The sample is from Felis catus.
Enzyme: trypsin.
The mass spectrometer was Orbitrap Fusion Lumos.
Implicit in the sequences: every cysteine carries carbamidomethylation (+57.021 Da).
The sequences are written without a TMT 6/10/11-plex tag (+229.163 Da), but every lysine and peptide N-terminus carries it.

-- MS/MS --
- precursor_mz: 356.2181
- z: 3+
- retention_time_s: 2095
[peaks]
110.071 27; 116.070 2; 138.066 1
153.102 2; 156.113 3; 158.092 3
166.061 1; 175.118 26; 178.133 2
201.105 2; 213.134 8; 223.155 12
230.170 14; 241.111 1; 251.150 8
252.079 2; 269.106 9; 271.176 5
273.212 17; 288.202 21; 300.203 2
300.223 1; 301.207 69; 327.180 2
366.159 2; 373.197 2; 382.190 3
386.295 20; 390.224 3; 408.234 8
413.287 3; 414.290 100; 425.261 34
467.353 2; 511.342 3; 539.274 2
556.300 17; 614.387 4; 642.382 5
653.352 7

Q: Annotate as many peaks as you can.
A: immonium H at 110.071, y1-17 at 158.092, y1 at 175.118, y3^2+ at 213.134, int HI-28 at 223.155, cleaved tag at 230.170, int MH-28 at 241.111, int HI at 251.150, int MH at 269.106, y2-17 at 271.176, a1 at 273.212, y2 at 288.202, b1 at 301.207, y5^2+ at 327.180, int PMH at 366.159, int MHI at 382.190, a2 at 386.295, b5^2+ at 390.224, y3-17 at 408.234, b2 at 414.290, y3 at 425.261, b3 at 511.342, y4-17 at 539.274, y4 at 556.300, a4 at 614.387, b4 at 642.382, y5 at 653.352

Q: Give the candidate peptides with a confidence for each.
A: ALPMHIR, probability 99%

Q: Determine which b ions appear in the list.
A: b1, b2, b3, b4 and b5.

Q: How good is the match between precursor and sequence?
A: Compared with the calculated m/z (356.2179), the error amounts to +0.4 ppm.